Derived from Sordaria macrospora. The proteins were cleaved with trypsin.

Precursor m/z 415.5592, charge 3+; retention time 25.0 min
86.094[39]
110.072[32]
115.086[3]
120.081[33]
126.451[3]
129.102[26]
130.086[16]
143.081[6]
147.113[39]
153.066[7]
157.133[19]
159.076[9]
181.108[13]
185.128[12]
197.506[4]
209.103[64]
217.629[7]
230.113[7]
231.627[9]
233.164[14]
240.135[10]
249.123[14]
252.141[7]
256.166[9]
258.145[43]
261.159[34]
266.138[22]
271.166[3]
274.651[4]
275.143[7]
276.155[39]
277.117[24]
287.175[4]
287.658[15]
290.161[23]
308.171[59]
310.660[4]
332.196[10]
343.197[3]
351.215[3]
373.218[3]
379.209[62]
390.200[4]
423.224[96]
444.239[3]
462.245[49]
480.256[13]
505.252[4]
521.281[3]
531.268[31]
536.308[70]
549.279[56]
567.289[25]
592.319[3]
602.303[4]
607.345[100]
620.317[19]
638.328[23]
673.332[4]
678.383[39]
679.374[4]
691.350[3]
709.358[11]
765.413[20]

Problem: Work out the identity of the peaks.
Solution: 86.094 L/I immonium; 110.072 H immonium; 115.086 int(AA-CO); 120.081 F immonium; 129.102 y1-H2O; 130.086 y1-NH3; 143.081 int(AA); 147.113 y1; 157.133 int(AL-CO); 159.076 int(SA); 181.108 a2; 185.128 int(AL); 209.103 b2; 230.113 int(SAA); 231.627 b5-H2O++; 233.164 int(LF-CO); 249.123 int(FE-CO); 256.166 int(AAL); 258.145 y2-H2O; 261.159 int(LF); 275.143 b6-H2O++; 276.155 y2; 277.117 int(FE); 290.161 b3-H2O; 308.171 b3; 310.660 b7-H2O++; 332.196 int(ALF); 343.197 int(AVAT); 351.215 a4; 379.209 b4; 390.200 int(LFE); 423.224 y3; 462.245 b5-H2O; 480.256 b5; 536.308 y4; 549.279 b6-H2O; 567.289 b6; 607.345 y5; 620.317 b7-H2O; 638.328 b7; 678.383 y6; 691.350 b8-H2O; 709.358 b8; 765.413 y7

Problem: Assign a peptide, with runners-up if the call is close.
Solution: HAVATSAALFEK 99%

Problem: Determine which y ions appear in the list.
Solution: y1, y2, y3, y4, y5, y6 and y7.

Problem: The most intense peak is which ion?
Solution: You are looking at y5 at m/z 607.345, which corresponds to the last 5 residues (ALFEK), charge 1+.

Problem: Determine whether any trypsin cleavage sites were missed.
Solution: No missed cleavages.